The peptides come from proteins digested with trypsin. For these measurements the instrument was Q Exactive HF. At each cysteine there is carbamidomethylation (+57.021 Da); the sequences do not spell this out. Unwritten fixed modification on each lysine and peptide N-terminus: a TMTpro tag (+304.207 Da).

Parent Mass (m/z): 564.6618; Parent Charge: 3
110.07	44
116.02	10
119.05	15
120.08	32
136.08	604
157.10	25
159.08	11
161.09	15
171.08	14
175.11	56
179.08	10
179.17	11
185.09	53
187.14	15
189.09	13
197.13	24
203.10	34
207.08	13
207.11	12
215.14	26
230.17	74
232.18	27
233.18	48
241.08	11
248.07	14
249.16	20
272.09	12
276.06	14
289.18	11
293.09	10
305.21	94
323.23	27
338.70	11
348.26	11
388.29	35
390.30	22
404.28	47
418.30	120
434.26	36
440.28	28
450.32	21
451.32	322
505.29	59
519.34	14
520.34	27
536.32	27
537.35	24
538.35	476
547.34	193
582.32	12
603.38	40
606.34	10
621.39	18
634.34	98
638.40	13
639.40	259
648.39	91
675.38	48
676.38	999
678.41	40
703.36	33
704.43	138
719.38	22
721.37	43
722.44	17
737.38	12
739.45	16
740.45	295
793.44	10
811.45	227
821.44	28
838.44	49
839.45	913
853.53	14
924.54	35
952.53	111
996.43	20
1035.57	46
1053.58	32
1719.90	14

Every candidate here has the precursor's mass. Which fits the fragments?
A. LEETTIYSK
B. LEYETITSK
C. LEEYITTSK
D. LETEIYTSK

The peptide is LEEYITTSK (C). Counting the matched b and y ions gives 5 for A, 8 for B, 11 for C and 7 for D.

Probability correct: 99%
Peak annotations:
451.32	y1
538.35	y2
639.40	y3
740.45	y4
853.53	y5
418.30	b1
547.34	b2
676.38	b3
839.45	b4
952.53	b5
1053.58	b6
520.34	y2-18
621.39	y3-18
722.44	y4-18
821.44	b4-18
1035.57	b6-18
390.30	a1
519.34	a2
648.39	a3
811.45	a4
924.54	a5
161.09	TS-28 internal
171.08	TS-18 internal
175.11	TT-28 internal
185.09	TT-18 internal
187.14	IT-28 internal
189.09	TS internal
197.13	IT-18 internal
203.10	TT internal
215.14	IT internal
136.08	imm. Y
305.21	whole tag